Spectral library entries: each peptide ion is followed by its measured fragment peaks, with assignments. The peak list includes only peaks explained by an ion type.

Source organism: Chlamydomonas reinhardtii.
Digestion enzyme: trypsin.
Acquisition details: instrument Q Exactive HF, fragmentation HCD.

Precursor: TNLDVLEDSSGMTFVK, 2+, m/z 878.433
129.1022 19 y1-18
130.0864 10 y1-17
147.1128 23 y1
188.1029 7 a2
198.0884 8 b2-18
199.0713 16 b2-17
216.0979 100 b2
246.1804 14 y2
311.1698 9 b3-18
312.1548 8 b3-17
328.1863 8 int. LDV
329.1822 11 b3
343.1619 12 int. NLD
358.1615 7 int. LED
393.2492 14 y3
427.1845 12 b4-17
444.2113 17 b4
494.2964 15 y4
1100.4899 11 y10
Confidence: near certain

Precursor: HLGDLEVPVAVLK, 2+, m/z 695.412
110.0716 100 H immonium
129.1023 24 y1-18
130.0866 22 y1-17
147.1128 25 y1
169.1335 13 int. VP-28
171.1130 10 int. LG
197.1283 15 int. VP
223.1552 44 a2
251.1505 37 b2
260.1966 13 y2
268.1657 29 int. PVA
286.1396 7 int. LGD
290.1629 6 b3-18
359.2651 5 y3
367.2322 19 int. VPVA
415.1843 9 int. GDLE
430.3068 6 y4
626.4236 17 y6
665.3305 18 b6
764.3965 30 b7
960.5029 7 b9
1031.5485 7 b10
Confidence: near certain